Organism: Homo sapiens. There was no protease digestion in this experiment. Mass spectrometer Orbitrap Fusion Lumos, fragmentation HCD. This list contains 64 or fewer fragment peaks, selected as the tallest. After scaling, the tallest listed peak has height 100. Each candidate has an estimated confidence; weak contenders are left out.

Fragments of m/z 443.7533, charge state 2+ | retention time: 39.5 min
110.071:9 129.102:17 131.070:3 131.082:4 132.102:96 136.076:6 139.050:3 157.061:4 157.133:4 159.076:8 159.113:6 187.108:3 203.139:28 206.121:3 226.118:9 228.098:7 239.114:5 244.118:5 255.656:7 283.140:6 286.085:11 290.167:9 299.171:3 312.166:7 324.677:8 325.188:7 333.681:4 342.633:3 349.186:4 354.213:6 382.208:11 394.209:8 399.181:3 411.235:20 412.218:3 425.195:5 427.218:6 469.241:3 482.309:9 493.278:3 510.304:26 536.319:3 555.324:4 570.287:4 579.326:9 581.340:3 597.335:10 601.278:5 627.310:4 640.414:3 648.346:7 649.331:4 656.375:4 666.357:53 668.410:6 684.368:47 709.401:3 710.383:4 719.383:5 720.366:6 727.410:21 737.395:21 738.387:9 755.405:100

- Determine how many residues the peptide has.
  9 residues long.

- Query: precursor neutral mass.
  885.492 Da. Working: subtract the proton mass 1.00728 from the m/z, then multiply by 2.

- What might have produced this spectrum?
  KGPQVSSAL [99%]

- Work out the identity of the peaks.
  132.102: y1 | 203.139: y2 | 411.235: b4 | 206.121: b4++ | 510.304: b5 | 255.656: b5++ | 597.335: b6 | 299.171: b6++ | 684.368: b7 | 755.405: b8 | 394.209: b4-NH3 | 493.278: b5-NH3 | 579.326: b6-H2O | 666.357: b7-H2O | 333.681: b7-H2O++ | 737.395: b8-H2O | 482.309: a5 | 656.375: a7 | 727.410: a8 | 131.082: internal SA-CO | 159.076: internal SA | 159.113: internal VS-CO | 187.108: internal VS | 226.118: internal PQ | 283.140: internal GPQ | 325.188: internal PQV | 382.208: internal GPQV | 412.218: internal PQVS | 570.287: internal PQVSSA

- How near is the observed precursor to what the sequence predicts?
  Theoretical m/z = 443.7533, thus error = +0.1 ppm.

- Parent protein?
  Neuroblast differentiation-associated protein AHNAK (AHNAK, Q09666), residues 5598 to 5606.

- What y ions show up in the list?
  y1 and y2.

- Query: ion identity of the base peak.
  The peak at m/z 755.405 is the ion b8, which here means the first 8 residues (KGPQVSSA), charge 1+.